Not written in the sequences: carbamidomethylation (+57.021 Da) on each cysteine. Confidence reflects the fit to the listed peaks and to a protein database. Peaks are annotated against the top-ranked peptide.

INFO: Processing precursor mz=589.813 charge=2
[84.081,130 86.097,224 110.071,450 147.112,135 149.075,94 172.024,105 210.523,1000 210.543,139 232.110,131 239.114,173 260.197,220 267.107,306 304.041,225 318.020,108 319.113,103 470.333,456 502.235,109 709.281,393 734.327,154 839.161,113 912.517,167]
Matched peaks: {"y1+ +K": 147.112, "y2+ +L": 260.197, "y4+ +PL": 470.333, "y10+": 912.517, "b2+ +HE": 267.107, "b8+": 709.281, "a2+": 239.114, "imm(K-NH3)": 84.081, "imm(L/I)": 86.097, "imm(H)": 110.071}
Suggested sequence: HEGGGGVDPLLK (prob. 0.90)
Modified residues: none | Formula: C51H83N15O17 | Calculated monoisotopic mass: 1177.6091 Da | Intensity explained: 54% | Bond coverage: 4 of 11 | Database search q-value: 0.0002 | Protein's organism: Toxoplasma gondii | Order not shown by the fragments: H1-E2, G3-D8, P9-L10

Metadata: The specimen is from Toxoplasma gondii. The study characterizes a predicted protein phosphatase 2A complex (PP2A-2) and Daughter Cell Scaffold proteins needed for cytokinetic abscission in Toxoplasma gondii tachyzoites. Co-immunoprecipitation of epitope-tagged PP2A-A2 (myc) and PP2A-C2 (Ty) from conditional knockdown strains, with the parental DiCre strain as control, was analysed by mass spectrometry to find interacting partners, in one biological replicate; the soluble input fraction was also analysed. Protease used: trypsin. Instrument of acquisition: Q Exactive HF.